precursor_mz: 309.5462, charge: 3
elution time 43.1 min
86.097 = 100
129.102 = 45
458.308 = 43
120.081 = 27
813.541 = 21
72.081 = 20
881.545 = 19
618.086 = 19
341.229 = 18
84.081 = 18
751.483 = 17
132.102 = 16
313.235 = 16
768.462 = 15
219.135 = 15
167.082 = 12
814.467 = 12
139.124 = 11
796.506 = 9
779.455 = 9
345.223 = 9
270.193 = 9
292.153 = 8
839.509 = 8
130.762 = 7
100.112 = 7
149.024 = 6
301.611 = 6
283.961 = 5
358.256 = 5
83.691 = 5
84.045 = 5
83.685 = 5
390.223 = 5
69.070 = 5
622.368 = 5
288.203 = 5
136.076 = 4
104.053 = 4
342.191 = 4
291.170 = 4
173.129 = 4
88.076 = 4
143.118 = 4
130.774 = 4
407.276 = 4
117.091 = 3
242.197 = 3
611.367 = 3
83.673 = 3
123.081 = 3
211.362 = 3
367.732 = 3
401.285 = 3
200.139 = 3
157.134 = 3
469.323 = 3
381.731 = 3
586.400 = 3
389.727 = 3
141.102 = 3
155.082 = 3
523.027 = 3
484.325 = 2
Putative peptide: RIAKGLRL (60%) / LRAKGLRL (30%)
Different peptides fit this precursor.
Peak identities, assuming the first: 132.102 [y1], 288.203 [y2], 401.285 [y3], 458.308 [y4], 586.400 [y5], 270.193 [b2], 341.229 [b3], 469.323 [b4], 242.197 [a2], 313.235 [a3], 84.081 [immonium K-NH3], 86.097 [immonium L/I]

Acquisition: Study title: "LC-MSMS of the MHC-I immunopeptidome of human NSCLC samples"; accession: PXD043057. Sample species: Homo sapiens. No protease digestion was performed before the peptides were measured. For these measurements the instrument was orbitrap.